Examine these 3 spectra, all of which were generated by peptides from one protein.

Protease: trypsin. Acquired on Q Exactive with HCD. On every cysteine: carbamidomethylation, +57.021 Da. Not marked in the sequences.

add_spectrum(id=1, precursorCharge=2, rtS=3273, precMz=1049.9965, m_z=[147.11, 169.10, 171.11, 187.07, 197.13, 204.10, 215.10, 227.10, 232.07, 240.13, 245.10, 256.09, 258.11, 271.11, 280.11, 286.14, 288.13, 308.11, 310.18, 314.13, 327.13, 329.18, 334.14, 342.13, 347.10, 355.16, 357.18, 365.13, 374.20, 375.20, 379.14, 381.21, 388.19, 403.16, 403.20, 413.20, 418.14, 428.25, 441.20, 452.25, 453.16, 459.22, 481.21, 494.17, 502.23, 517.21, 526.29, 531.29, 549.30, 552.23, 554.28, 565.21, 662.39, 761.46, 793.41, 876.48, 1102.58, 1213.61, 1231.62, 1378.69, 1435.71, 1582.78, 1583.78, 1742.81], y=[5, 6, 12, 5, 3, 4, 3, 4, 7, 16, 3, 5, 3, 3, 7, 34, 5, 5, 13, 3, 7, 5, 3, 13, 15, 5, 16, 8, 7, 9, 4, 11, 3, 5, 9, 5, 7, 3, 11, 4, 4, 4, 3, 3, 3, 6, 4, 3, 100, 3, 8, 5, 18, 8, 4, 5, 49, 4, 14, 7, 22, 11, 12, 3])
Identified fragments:
147.11 → y1 +K
310.18 → y2 +Y
381.21 → y3 +A
452.25 → y4 +A
549.30 → y5 +P
662.39 → y6 +L
761.46 → y7 +V
876.48 → y8 +D
1102.58 → y10 +PE
1231.62 → y11 +E
1378.69 → y12 +F
1435.71 → y13 +G
1582.78 → y14 +F
1742.81 → y15 +C
171.11 → b2 +AV
286.14 → b3 +D
357.18 → b4 +A
517.21 → b5 +C
1213.61 → y11-18
329.18 → a4
169.10 → int(PA)
187.07 → int(DA)
215.10 → int(VD)
227.10 → int(EP)
232.07 → int(AC)
240.13 → int(PAA)
280.11 → int(CF-28)
308.11 → int(CF)
334.14 → int(GFE)
342.13 → int(PED)
347.10 → int(DAC)
365.13 → int(CFG)
379.14 → int(ACF)
403.20 → int(PAAY)
441.20 → int(PEDV)
481.21 → int(FGFE)
494.17 → int(DACF)
554.28 → int(PEDVL)
1583.78 → y14 M+1
Potential peptides:
#1 AVDACFGFEPEDVLPAAYK (secure, 99%)

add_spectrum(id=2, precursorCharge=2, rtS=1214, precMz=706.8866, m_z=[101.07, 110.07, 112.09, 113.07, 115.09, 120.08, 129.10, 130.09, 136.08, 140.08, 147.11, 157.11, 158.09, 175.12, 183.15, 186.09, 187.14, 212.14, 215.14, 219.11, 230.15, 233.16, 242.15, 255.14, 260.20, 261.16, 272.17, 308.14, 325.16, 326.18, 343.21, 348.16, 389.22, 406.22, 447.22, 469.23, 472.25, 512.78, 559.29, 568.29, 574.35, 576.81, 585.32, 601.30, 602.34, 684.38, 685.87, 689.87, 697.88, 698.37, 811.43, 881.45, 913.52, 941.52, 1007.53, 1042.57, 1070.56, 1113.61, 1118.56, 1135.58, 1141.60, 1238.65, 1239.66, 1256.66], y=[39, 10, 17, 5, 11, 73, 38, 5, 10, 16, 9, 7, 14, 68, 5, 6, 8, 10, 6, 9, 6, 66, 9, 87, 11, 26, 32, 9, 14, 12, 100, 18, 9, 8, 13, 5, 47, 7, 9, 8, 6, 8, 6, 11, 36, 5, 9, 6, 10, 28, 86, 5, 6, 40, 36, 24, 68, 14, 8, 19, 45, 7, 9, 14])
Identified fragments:
175.12 → y1 +R
272.17 → y2 +P
343.21 → y3 +A
472.25 → y4 +E
601.30 → y5 +E
811.43 → y7 +PI
406.22 → y7^2
512.78 → y9^2 +GR
576.81 → y10^2 +Q
261.16 → b2 +FL
389.22 → b3 +Q
602.34 → b5 +GR
941.52 → b8 +PIE
1070.56 → b9 +E
1141.60 → b10 +A
1238.65 → b11 +P
157.11 → y1-18
158.09 → y1-17
255.14 → y2-17
326.18 → y3-17
1007.53 → y9-17
1135.58 → y10-17
568.29 → y10-17^2
585.32 → b5-17
233.16 → a2
574.35 → a5
913.52 → a8
1042.57 → a9
1113.61 → a10
697.88 → precursor-18^2
698.37 → precursor-17^2
186.09 → int(QG)
242.15 → int(LQ)
469.23 → int(PIEE)
101.07 → Q immonium
112.09 → R-17 immonium
120.08 → F immonium
1239.66 → b11 M+1
Potential peptides:
#1 FLQGRPIEEAPR (secure, 99%)

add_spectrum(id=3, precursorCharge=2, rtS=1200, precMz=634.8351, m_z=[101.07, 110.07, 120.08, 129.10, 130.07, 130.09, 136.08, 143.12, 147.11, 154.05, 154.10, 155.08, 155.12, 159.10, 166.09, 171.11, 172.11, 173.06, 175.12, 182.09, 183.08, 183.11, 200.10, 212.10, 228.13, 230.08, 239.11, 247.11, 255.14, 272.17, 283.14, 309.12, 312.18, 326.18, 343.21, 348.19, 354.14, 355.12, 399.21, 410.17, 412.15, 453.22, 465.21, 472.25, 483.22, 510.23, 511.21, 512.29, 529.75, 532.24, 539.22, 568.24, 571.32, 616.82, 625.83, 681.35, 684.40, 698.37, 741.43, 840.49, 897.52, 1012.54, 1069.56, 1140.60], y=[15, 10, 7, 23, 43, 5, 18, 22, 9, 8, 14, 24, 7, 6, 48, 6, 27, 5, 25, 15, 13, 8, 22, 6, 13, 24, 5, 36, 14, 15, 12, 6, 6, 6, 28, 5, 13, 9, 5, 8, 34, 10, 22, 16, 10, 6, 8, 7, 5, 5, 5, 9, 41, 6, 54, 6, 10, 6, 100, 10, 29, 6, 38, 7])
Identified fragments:
175.12 → y1 +R
272.17 → y2 +P
343.21 → y3 +A
472.25 → y4 +E
571.32 → y5 +V
684.40 → y6 +I
741.43 → y7 +G
840.49 → y8 +V
897.52 → y9 +G
1012.54 → y10 +D
1069.56 → y11 +G
1140.60 → y12 +A
200.10 → b2 +QA
255.14 → y2-17
326.18 → y3-17
182.09 → b2-18
183.08 → b2-17
239.11 → b3-18
354.14 → b4-18
355.12 → b4-17
412.15 → b5-17
510.23 → b6-18
511.21 → b6-17
568.24 → b7-17
101.07 → a1
172.11 → a2
625.83 → precursor-18^2
143.12 → int(GI-28)
171.11 → int(GI)
173.06 → int(GD)
230.08 → int(GDG)
Potential peptides:
#1 QAGDGVGIVEAPR (secure, 99%)

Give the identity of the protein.
F420-non-reducing hydrogenase subunit A (mvhA, Q50783, Methanothermobacter thermautotrophicus).

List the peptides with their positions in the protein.
FLQGRPIEEAPR (44-55), AVDACFGFEPEDVLPAAYK (75-93), QAGDGVGIVEAPR (363-375).

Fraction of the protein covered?
44 of its 472 residues (9%).